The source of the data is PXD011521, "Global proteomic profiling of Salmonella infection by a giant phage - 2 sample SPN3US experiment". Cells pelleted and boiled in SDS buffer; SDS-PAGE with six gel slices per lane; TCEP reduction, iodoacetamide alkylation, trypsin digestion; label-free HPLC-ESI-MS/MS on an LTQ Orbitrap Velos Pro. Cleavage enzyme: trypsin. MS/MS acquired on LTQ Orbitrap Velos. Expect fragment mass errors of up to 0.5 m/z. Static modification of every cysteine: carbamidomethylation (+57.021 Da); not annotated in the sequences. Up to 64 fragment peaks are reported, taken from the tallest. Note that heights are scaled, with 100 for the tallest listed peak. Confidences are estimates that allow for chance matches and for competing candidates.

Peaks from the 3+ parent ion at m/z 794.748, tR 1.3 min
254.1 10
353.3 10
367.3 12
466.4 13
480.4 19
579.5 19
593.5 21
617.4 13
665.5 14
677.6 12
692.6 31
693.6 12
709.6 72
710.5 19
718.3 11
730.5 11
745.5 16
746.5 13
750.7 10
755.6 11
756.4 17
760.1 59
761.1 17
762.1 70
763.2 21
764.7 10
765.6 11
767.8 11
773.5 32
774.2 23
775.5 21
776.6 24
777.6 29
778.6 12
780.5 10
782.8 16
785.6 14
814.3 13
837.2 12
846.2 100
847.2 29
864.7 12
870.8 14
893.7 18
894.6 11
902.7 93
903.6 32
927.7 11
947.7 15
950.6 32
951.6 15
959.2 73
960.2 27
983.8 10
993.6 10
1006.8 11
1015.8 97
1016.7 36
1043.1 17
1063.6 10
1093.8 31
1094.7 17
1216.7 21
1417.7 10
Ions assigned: 617.4 -> y5; 950.6 -> y8; 1063.6 -> y9; 1417.7 -> y12; 709.6 -> y12++; 760.1 -> y13++; 846.2 -> y15++; 902.7 -> y16++; 959.2 -> y17++; 1015.8 -> y18++; 677.6 -> y18+++; 1093.8 -> y20++; 762.1 -> y21+++; 254.1 -> b3; 353.3 -> b4; 466.4 -> b5; 579.5 -> b6; 692.6 -> b7; 864.7 -> b9; 745.5 -> b15++; 1006.8 -> y18-H2O++; 775.5 -> b8-H2O; 947.7 -> b10-H2O; 765.6 -> a8; 893.7 -> y7 or y16-H2O++; 693.6 -> b7 M+1; 951.6 -> y8 M+1
Putative peptide: VPGVLLLTATPEQLGM(ox)ESHFAR
Reliability: 99%
Molecular formula: C106H172N28O32S; Intensity explained: 58%; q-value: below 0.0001; Precursor neutral mass: 2381.222 Da; Stretches of unproven order: T8-A9, P11-Q13, M16-E17, S18-R22